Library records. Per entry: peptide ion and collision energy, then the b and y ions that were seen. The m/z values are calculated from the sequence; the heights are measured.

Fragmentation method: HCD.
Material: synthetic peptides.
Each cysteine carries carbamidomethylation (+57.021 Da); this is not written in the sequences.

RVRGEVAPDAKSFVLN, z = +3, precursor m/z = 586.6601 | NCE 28
133.061 30 y1
246.145 49 y2
299.675 6 b5(2+)
345.213 5 y3
349.209 4 b6(2+)
384.727 16 b7(2+)
490.767 68 b9(2+)
495.766 4 y9(2+)
526.286 27 b10(2+)
531.285 3 y10(2+)
590.333 100 b11(2+)
633.849 14 b12(2+)
707.383 32 b13(2+)
756.918 75 b14(2+)
768.448 1 b7
778.446 6 y7
813.460 22 b15(2+)
990.525 4 y9
1160.631 1 y11

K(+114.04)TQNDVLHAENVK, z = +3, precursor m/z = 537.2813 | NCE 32
147.113 34 y1
246.181 10 y2
344.193 9 b2
349.185 72 y6(2+)
351.164 11 b5(2+)
360.224 12 y3
405.727 21 y7(2+)
455.261 18 y8(2+)
472.251 9 b3
489.267 17 y4
512.775 6 y9(2+)
525.770 8 b8(2+)
560.304 76 y5
569.796 30 y10(2+)
586.294 6 b4
625.810 40 b10(2+)
633.826 41 y11(2+)
682.831 24 b11(2+)
684.349 75 y12(2+)
697.363 100 y6
701.321 36 b5
800.390 23 b6
810.447 45 y7
909.515 9 y8
913.474 15 b7
1024.542 12 y9
1138.585 17 y10

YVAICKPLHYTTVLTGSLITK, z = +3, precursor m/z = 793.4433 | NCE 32
147.113 19 y1
248.160 50 y2
263.139 100 b2
334.176 73 b3
361.245 18 y3
447.260 8 b4
474.329 7 y4
541.794 12 b9(2+)
618.382 23 y6
623.326 6 b10(2+)
717.404 11 y13(2+)
719.430 40 y7
724.374 10 b12(2+)
773.908 9 b13(2+)
822.472 23 y15(2+)
830.450 7 b14(2+)
832.514 38 y8
886.519 20 y16(2+)
931.582 16 y9
945.523 5 b8
966.535 27 y17(2+)
1023.077 13 y18(2+)
1032.630 25 y10
1058.595 59 y19(2+)
1082.582 9 b9
1108.130 7 y20(2+)
1133.678 31 y11
1296.741 22 y12
1433.800 5 y13
1643.937 15 y15

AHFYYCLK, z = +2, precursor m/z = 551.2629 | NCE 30
147.113 14 y1
209.103 100 b2
260.197 9 y2
356.172 23 b3
420.228 17 y3
515.744 43 y7(2+)
519.235 4 b4
583.291 19 y4
682.298 6 b5
746.354 32 y5
842.329 6 b6
893.423 83 y6

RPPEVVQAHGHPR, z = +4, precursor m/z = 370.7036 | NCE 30
175.119 38 y1
254.161 63 b2
272.172 69 y2
302.159 84 y5(2+)
337.678 49 y6(2+)
401.707 20 y7(2+)
409.231 23 y3
409.551 21 y11(3+)
451.241 41 y8(2+)
466.252 100 y4
480.257 76 b4
500.775 20 y9(2+)
565.297 15 y10(2+)
579.325 31 b5
603.311 54 y5
674.348 39 y6

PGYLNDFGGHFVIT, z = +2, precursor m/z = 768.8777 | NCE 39
120.066 6 y1
155.081 100 b2
233.150 11 y2
318.145 77 b3
431.229 13 b4
529.738 59 b10(2+)
545.272 14 b5
603.272 9 b11(2+)
660.299 21 b6
807.367 5 b7
864.389 4 b8
921.410 22 b9
1058.469 27 b10
1106.526 3 y10

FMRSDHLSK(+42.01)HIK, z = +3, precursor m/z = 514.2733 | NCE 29
147.113 74 y1
260.197 20 y2
327.700 3 y5(2+)
384.242 6 y6(2+)
387.671 100 b6(2+)
397.256 14 y3
444.213 28 b7(2+)
452.772 14 y7(2+)
487.729 11 b8(2+)
567.361 10 y4
572.782 20 b9(2+)
631.852 4 y10(2+)
637.276 57 b5
641.311 75 b10(2+)
654.393 97 y5
697.372 6 y11(2+)
767.477 42 y6
774.335 75 b6
887.419 5 b7
1144.557 26 b9